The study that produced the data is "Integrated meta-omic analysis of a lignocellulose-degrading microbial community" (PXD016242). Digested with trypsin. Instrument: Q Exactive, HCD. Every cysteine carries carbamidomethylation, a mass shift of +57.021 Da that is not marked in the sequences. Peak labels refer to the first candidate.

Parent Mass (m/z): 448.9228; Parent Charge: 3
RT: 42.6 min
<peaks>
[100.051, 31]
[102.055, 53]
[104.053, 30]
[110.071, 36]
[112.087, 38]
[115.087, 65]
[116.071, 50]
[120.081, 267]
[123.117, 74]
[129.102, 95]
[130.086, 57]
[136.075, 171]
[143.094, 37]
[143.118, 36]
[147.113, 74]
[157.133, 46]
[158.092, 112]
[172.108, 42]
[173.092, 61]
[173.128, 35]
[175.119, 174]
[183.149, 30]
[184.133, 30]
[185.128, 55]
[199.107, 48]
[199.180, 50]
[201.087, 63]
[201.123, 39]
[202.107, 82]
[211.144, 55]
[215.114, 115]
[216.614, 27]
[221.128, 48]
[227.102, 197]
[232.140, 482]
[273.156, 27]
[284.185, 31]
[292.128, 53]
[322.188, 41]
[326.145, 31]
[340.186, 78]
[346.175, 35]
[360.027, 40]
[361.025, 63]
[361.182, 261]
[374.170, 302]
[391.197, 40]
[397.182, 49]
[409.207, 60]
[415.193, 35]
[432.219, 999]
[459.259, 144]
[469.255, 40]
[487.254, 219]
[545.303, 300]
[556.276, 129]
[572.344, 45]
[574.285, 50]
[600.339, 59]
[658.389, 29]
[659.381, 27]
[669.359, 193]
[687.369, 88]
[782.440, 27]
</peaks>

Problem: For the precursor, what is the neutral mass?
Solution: Using (m/z − 1.00728) × 3, the mass is 1343.747 Da.

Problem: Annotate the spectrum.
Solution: y1+ +R 175.12, y2+ +G 232.14, y3+ +E 361.18, y4+ +A 432.22, y4++ 216.61, y5+ +I 545.30, y5++ 273.16, y6+ +L 658.39, b2+ +IP 211.14, b3+ +E 340.19, b4+ +F 487.25, b5+ +I 600.34, b6+ +S 687.37, y1-NH3+ 158.09, y2-NH3+ 215.11, y4-NH3+ 415.19, b6-H2O+ 669.36, b7-H2O+ 782.44, a2+ 183.15, a4+ 459.26, a5+ 572.34, int(IA-CO) 157.13, int(AE-CO) 173.09, int(IS-CO) 173.13, int(IA) 185.13, int(PE-CO) 199.11, int(AE) 201.09, int(IS) 201.12, int(PE) 227.10, int(PEF) 374.17, int(PEFIS) 574.29, imm E 102.06, imm R-NH3 112.09, imm F 120.08

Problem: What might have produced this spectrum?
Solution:
1) IPEFISLIAEGR (confidence 0.99)

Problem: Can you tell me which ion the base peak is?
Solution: The signal at m/z 432.219 corresponds to y4+, namely the last 4 residues (AEGR), charge 1+.